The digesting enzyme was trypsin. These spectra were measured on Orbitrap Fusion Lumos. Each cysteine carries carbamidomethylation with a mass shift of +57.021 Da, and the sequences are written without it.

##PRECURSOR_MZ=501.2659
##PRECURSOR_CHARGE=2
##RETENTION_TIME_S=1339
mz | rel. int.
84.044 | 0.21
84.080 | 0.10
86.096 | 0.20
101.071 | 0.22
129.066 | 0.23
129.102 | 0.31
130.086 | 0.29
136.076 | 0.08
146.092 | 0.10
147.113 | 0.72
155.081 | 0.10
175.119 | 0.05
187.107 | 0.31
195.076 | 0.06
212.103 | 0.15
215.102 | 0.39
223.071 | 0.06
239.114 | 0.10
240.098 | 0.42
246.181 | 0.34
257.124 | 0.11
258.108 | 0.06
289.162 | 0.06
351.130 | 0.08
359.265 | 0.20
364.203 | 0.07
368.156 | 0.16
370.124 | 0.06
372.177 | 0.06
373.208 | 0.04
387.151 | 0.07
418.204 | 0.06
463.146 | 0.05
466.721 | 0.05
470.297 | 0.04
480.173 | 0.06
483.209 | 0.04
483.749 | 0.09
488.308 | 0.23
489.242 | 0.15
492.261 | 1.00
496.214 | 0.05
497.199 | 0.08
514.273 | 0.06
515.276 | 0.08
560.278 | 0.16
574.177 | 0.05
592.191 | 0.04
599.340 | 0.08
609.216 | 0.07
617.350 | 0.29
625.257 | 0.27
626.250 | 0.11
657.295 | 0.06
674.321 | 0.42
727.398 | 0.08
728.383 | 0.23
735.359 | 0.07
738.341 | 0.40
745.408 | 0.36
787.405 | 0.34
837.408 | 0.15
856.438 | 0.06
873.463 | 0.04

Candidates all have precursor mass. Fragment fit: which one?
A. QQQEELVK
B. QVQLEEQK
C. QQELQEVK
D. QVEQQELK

Answer: A

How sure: 0.99
Peak labels: {"492.26": "parent-H2O(2+)", "147.11": "y_1", "240.10": "b_2-NH3", "738.34": "b_6-H2O", "745.41": "y_6", "246.18": "y_2", "129.10": "y_1-H2O", "130.09": "y_1-NH3", "617.35": "y_5", "625.26": "b_5-H2O", "728.38": "y_6-NH3", "488.31": "y_4", "101.07": "a_1", "84.04": "E-H2O immonium", "86.10": "L/I immonium", "359.27": "y_3", "368.16": "b_3-NH3", "837.41": "b_7-H2O", "257.12": "b_2", "239.11": "b_2-H2O", "84.08": "K-NH3 immonium", "497.20": "b_4-NH3", "727.40": "y_6-H2O", "599.34": "y_5-H2O", "387.15": "int(QEE)", "364.20": "y_6-H2O(2+)", "372.18": "int(EEL)", "258.11": "int(QE)", "856.44": "y_7-NH3", "496.21": "b_4-H2O", "373.21": "y_6(2+)", "873.46": "y_7", "470.30": "y_4-H2O"}